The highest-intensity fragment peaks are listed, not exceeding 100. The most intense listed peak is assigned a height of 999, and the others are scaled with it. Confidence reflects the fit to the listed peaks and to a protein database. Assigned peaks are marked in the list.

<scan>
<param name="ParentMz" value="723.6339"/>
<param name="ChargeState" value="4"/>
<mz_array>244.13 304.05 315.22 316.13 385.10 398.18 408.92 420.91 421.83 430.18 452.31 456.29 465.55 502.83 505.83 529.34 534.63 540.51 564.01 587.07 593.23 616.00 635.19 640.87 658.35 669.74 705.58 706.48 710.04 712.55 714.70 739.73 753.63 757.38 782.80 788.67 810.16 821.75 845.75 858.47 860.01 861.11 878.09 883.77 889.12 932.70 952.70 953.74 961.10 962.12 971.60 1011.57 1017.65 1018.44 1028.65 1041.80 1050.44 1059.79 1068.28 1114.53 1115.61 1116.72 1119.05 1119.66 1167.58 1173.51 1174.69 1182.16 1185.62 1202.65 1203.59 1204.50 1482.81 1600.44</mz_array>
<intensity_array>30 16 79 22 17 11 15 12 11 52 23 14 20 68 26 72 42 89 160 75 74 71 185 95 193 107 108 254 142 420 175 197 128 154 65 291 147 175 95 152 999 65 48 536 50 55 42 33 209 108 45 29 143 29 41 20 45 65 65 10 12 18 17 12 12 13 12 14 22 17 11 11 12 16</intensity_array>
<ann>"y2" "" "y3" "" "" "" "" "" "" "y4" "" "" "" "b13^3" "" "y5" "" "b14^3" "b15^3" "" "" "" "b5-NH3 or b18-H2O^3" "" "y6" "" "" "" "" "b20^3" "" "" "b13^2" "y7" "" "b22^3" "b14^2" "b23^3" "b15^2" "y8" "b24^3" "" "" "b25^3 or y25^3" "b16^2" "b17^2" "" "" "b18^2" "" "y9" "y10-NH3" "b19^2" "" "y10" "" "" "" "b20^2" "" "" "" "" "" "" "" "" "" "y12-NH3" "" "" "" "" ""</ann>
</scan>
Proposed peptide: KNHEE[+14.0157]EVKGLQAQIASSGLTVEVDAPK, speculative or KNHEEE[+14.0157]VKGLQAQIASSGLTVEVDAPK, speculative or KNHE[+14.0157]EEVKGLQAQIASSGLTVEVDAPK, speculative or KNHEEEVK[+14.0157]GLQAQIASSGLTVEVDAPK, speculative
Measured neutral mass: 2890.506 Da

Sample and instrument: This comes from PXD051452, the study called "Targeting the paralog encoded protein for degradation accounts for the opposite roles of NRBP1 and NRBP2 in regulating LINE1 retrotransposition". The sample comes from Homo sapiens. The sample: strain: MCF-7; material: cells; extract: immunoprecipitate, in-gel trypsin digest. Cleaved with trypsin. Low-resolution MS/MS; allow 0.5 m/z on fragment masses.